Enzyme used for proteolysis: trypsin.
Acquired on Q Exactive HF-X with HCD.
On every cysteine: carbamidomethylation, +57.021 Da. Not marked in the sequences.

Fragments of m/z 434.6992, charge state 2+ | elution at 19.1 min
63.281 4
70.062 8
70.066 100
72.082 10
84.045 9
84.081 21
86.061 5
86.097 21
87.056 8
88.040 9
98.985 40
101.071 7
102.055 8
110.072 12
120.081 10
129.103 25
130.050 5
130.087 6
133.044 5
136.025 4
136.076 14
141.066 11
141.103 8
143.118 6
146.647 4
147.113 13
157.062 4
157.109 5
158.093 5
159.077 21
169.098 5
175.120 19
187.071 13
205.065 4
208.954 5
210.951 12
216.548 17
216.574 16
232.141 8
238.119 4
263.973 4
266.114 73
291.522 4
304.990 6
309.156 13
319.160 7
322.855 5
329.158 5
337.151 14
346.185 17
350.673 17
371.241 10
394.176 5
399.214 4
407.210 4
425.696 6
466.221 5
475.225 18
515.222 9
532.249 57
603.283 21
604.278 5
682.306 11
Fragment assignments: 70.066 Imm-P | 84.045 a_1 | 87.056 Imm-N | 101.071 Imm-Q | 102.055 Imm-E | 141.066 a_2 | 141.103 internal PA-CO | 157.109 y_1-H2O | 158.093 y_1-NH3 | 159.077 internal GE-CO | 169.098 internal PA | 175.120 y_1 | 187.071 internal GE | 232.141 y_2 | 238.119 y_4(2+) | 266.114 b_3 | 309.156 a_4 | 329.158 y_3-NH3 | 337.151 b_4 | 346.185 y_3 | 350.673 y_7(2+) | 394.176 b_5 | 425.696 p-H2O(2+) | 475.225 y_4 | 515.222 y_5-NH3 | 532.249 y_5 | 603.283 y_6
Top hit: (pyro)-QGPAGENGR
How sure: 99%
Molecular formula: C34H53N13O14
Calculated mass: 867.3835 Da
Mass error: +0.4 ppm
Matched intensity: 59%
Bond coverage: 7 of 8
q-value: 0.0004